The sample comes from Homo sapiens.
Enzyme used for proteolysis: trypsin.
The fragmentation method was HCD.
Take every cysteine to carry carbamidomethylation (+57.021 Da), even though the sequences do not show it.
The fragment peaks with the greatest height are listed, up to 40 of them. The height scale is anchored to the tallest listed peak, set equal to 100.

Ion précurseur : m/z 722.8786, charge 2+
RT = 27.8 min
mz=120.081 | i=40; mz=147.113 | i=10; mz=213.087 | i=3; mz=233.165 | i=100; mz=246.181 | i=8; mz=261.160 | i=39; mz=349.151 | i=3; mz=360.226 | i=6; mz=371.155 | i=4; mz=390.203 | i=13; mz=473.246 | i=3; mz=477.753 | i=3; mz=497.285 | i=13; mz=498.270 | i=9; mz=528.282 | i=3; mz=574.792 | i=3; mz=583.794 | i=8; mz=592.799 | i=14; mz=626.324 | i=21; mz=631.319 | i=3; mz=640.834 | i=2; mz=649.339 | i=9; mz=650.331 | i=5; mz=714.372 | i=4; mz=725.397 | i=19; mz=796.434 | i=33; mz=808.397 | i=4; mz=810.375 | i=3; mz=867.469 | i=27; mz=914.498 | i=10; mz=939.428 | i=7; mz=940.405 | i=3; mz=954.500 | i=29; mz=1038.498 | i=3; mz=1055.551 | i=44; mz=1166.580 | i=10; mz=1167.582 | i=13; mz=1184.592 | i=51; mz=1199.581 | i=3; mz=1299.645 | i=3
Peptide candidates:
* FIETSAAVQ(deam)HNVK [95%]
Modified residues: deamidation on Q9; Elemental formula: C64H101N17O21; Precursor error: +4.7 ppm; Matched intensity: 90%; Bonds covered: 12 of 12; Source protein: GTP-binding protein GEM (GEM, P55040); Position in protein: 217-229; Measured neutral mass: 1443.743 Da; Order not fixed by the main ion series: none
Peak annotations:
- Imm-F, 120.081
- y1, 147.113
- a2, 233.165
- y2, 246.181
- b2, 261.160
- y3, 360.226
- b3, 390.203
- b4-H2O, 473.246
- y9²⁺, 477.753
- y4, 497.285
- y10²⁺, 528.282
- y11-H2O²⁺, 583.794
- y11²⁺, 592.799
- y5, 626.324
- b6-H2O, 631.319
- y12-NH3²⁺, 640.834
- y12²⁺, 649.339
- prec-NH3²⁺, 714.372
- y6, 725.397
- y7, 796.434
- y8, 867.469
- y9, 954.500
- y10, 1055.551
- y11-H2O, 1166.580
- y11-NH3, 1167.582
- y11, 1184.592
- b11, 1199.581